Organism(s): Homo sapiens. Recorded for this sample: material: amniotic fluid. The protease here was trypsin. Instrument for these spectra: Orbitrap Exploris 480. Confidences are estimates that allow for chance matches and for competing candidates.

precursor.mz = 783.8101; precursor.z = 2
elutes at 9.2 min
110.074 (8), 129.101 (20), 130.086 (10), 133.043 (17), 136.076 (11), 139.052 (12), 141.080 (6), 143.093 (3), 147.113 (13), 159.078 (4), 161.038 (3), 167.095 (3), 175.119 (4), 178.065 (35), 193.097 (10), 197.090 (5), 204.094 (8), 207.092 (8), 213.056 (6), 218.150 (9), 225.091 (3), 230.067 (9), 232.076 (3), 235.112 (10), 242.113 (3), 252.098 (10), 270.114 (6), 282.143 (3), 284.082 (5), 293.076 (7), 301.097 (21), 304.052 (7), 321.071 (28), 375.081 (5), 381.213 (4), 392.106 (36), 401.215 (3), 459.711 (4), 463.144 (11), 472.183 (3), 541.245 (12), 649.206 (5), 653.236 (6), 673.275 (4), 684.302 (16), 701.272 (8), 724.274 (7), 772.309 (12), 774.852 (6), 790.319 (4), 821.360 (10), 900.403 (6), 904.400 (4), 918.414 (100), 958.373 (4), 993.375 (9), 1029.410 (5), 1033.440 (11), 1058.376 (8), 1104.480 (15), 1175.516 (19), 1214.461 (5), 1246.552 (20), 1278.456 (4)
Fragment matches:
  147.113 y(1)
  218.150 y(2)
  381.213 y(3)
  541.245 y(4)
  684.302 y(5)
  821.360 y(6)
  918.414 y(7)
  459.711 y(7)^2
  1033.440 y(8)
  1104.480 y(9)
  1175.516 y(10)
  1246.552 y(11)
  321.071 b(2)
  392.106 b(3)
  463.144 b(4)
  649.206 b(6)
  129.101 y(1)-H2O
  130.086 y(1)-NH3
  900.403 y(7)-H2O
  133.043 a(1)
  293.076 a(2)
  232.076 internal-C(cam)A
  701.272 internal-PHE(me)C(cam)Y
  772.309 internal-PHE(me)C(cam)YA
  136.076 Y immonium
Shortlist:
#1 C(cam)C(cam)AAADPHE(me)C(cam)YAK 90%
PTMs: carbamidomethylation on C1, carbamidomethylation on C2, methylation on E9 and carbamidomethylation on C10
Formula: C63H95N19O22S3
Share of listed intensity explained: 60%
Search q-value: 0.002
Species: Homo sapiens
Precursor neutral mass: 1565.606 Da
Residues whose order the peaks leave open: none